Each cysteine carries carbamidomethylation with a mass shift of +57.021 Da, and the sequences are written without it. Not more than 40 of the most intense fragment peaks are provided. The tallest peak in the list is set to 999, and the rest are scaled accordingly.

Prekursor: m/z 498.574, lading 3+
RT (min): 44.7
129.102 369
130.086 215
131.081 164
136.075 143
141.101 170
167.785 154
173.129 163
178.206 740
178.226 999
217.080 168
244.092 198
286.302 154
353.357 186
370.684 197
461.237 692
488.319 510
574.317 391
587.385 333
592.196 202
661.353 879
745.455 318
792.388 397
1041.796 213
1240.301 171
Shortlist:
#1 QAMK(gg)EMSIDQAK (90%)
Modified residues: a diglycine remnant of ubiquitin on K4; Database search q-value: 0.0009; Protein match: Solute carrier family 12 member 2 (SLC12A2, P55011); Position in protein: 830-841; Protein's organism: Homo sapiens; Neutral mass: 1492.700 Da; Stretches of unproven order: Q1-E5, D9-K12
Explained peaks: y1-H2O = 129.102; y1-NH3 = 130.086; y4 = 461.237; y5 = 574.317; y6 = 661.353; y7 = 792.388

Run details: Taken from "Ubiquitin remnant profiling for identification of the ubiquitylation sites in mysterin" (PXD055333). Sample organism: Homo sapiens. The sample: strain: HEK293T; material: cells; genotype: mysterin RING finger and RZ finger mutant (H4014N/H4509A) overexpression; extract: K-ε-GG ubiquitin remnant peptide enrichment. The peptides come from proteins digested with trypsin. Instrument: Orbitrap Fusion Lumos (fragmentation by HCD).